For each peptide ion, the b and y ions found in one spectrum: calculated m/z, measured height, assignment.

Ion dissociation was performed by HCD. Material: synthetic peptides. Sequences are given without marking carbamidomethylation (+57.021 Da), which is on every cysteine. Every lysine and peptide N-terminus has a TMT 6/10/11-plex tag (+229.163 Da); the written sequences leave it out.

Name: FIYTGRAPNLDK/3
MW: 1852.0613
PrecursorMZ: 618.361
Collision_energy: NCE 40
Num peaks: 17
376.276 100 y1
377.239 50 b1
408.245 5 y5++
484.282 18 b6++
490.323 42 b2
491.303 33 y2
604.387 21 y3
653.386 31 b3
682.380 12 y10++
718.430 17 y4
738.922 10 y11++
739.404 29 b11++
754.434 15 b4
811.455 14 b5
815.482 36 y5
886.520 15 y6
1249.689 6 b9

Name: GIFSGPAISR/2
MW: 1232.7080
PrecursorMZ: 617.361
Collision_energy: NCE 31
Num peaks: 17
175.119 45 y1
262.151 9 y2
287.192 22 b1
375.235 3 y3
400.276 37 b2
543.325 9 y5
547.344 22 b3
600.346 18 y6
634.376 25 b4
687.378 28 y7
691.398 78 b5
788.450 4 b6
834.447 66 y8
859.488 100 b7
947.531 19 y9
972.572 41 b8
1059.604 35 b9

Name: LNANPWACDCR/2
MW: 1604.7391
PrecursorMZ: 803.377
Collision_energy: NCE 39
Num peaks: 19
175.119 13 y1
335.150 100 y2
343.254 23 b1
450.177 4 y3
457.297 26 b2
528.334 18 b3
610.207 3 y4
642.377 41 b4
681.244 6 y5
739.430 5 b5
867.324 2 y6
925.509 4 b6
964.376 15 y7
996.546 3 b7
1078.419 4 y8
1149.456 3 y9
1263.499 6 y10
1271.604 3 b9
1431.635 2 b10

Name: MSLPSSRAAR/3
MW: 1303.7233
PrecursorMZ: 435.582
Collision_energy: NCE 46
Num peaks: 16
175.119 53 y1
237.151 2 y4++
246.156 7 y2
280.667 3 y5++
317.193 18 y3
361.211 62 b1
372.709 11 y7++
448.243 100 b2
472.767 3 y9++
494.776 1 b7++
560.326 2 y5
561.327 23 b3
647.358 2 y6
744.411 7 y7
745.412 4 b5
944.527 1 y9

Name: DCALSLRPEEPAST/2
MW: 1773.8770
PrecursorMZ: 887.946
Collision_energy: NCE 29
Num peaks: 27
207.098 7 y2
345.197 76 b1
375.187 34 y4
504.230 3 y5
505.228 15 b2
523.287 26 b7++
571.813 2 b8++
576.265 22 b3
635.836 2 y12++
636.334 47 b9++
689.349 26 b4
700.856 100 b10++
730.325 13 y7
749.382 12 b11++
776.381 18 b5
784.901 35 b12++
828.417 100 b13++
886.427 11 y8
889.465 14 b6
999.511 5 y9
1045.566 11 b7
1086.543 15 y10
1199.627 9 y11
1270.664 9 y12
1271.661 8 b9
1400.704 6 b10
1430.694 30 y13

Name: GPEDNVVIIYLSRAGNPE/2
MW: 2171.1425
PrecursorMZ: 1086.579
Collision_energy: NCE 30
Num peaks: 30
245.113 21 y2
287.192 24 b1
359.156 3 y3
384.244 1 b2
487.215 2 y5
513.287 18 b3
628.314 100 b4
643.316 4 y6
730.348 9 y7
742.357 15 b5
830.439 8 y15++
841.425 23 b6
843.475 23 b13++
878.993 5 b14++
907.504 6 b15++
940.494 28 b7
943.486 2 y17++
964.526 45 b16++
1006.495 21 y9
1013.052 8 b17++
1053.578 26 b8
1119.579 17 y10
1166.662 20 b9
1232.663 17 y11
1329.725 5 b10
1331.732 12 y12
1430.800 3 y13
1442.809 2 b11
1544.843 20 y14
1659.870 2 y15

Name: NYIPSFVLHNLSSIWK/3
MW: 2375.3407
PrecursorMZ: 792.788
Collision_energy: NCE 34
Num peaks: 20
376.276 100 y1
507.276 29 b2
562.355 90 y2
607.348 43 y8++
620.361 81 b3
650.866 38 b9++
663.890 10 y9++
675.439 24 y3
707.888 62 b10++
762.471 43 y4
764.430 33 b11++
804.445 19 b5
807.946 14 b12++
830.475 10 y12++
849.503 90 y5
951.514 43 b6
962.587 43 y6
1050.582 38 b7
1076.630 62 y7
1163.666 33 b8

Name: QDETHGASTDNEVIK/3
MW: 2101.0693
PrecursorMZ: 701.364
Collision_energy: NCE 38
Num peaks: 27
358.229 6 b1
359.239 1 y4++
376.276 69 y1
420.706 47 b5++
449.217 100 b6++
473.256 26 b2
484.735 43 b7++
489.360 78 y2
528.251 16 b8++
578.775 2 b9++
588.428 38 y3
602.298 29 b3
636.289 23 b10++
693.310 14 b11++
703.346 52 b4
717.471 14 y4
757.831 16 b12++
807.366 2 b13++
831.514 14 y5
840.405 12 b5
897.426 5 b6
946.541 8 y6
968.464 5 b7
1047.588 4 y7
1134.620 6 y8
1205.657 2 y9
1262.679 3 y10

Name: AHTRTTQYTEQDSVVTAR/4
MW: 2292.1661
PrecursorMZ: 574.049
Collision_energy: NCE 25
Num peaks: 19
246.156 7 y2
347.204 33 y3
446.272 100 y4
473.579 13 b10+++
513.288 20 b7++
516.265 13 b11+++
545.341 33 y5
554.608 20 b12+++
583.618 13 b13+++
594.820 40 b8++
632.373 33 y6
645.344 40 b9++
709.865 73 b10++
747.400 33 y7
773.894 20 b11++
831.408 33 b12++
874.924 27 b13++
875.458 40 y8
924.458 7 b14++

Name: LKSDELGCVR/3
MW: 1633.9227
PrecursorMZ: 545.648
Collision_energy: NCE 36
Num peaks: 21
175.119 51 y1
274.187 5 y2
343.254 14 b1
350.760 13 b2++
394.276 5 b3++
434.218 2 y3
451.789 100 b4++
491.239 13 y4
516.310 60 b5++
572.853 25 b6++
601.363 50 b7++
604.324 26 y5
646.845 27 y9++
681.379 48 b8++
730.913 27 b9++
733.366 58 y6
848.393 6 y7
902.571 1 b4
935.425 17 y8
1031.614 1 b5
1201.719 3 b7

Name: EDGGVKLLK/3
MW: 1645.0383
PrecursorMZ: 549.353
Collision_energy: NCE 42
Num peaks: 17
359.213 36 b1
376.276 100 y1
474.240 92 b2
480.355 20 y4++
489.360 48 y2
522.808 47 b6++
529.889 6 y5++
531.261 10 b3
558.399 8 y6++
579.350 34 b7++
586.910 73 y7++
588.283 25 b4
602.444 41 y3
635.892 20 b8++
644.424 32 y8++
687.351 20 b5
959.702 3 y4

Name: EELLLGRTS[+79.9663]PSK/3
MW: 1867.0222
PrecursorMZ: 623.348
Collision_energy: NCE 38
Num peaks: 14
280.684 5 y3++
359.213 9 b1
376.276 25 y1
463.308 9 y2
488.255 13 b2
520.819 23 b7++
560.361 100 y3
571.343 7 b8++
577.810 1 y8++
601.339 21 b3
654.842 2 b9++
714.424 19 b4
827.508 7 b5
884.529 3 b6

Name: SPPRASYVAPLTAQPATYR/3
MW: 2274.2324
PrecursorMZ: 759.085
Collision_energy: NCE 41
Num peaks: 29
175.119 81 y1
317.202 61 b1
334.208 12 b4++
338.182 21 y2
369.727 7 b5++
413.243 17 b6++
414.255 4 b2
439.230 13 y3
494.774 44 b7++
510.267 11 y4
544.309 38 b8++
579.827 100 b9++
607.320 98 y5
628.353 40 b10++
684.896 47 b11++
735.419 45 b12++
770.938 17 b13++
806.416 41 y7
834.967 20 b14++
907.463 53 y8
931.500 7 y17++
980.026 22 y18++
988.541 9 b7
1020.547 24 y9
1087.610 14 b8
1117.600 66 y10
1158.647 19 b9
1188.637 34 y11
1287.706 12 y12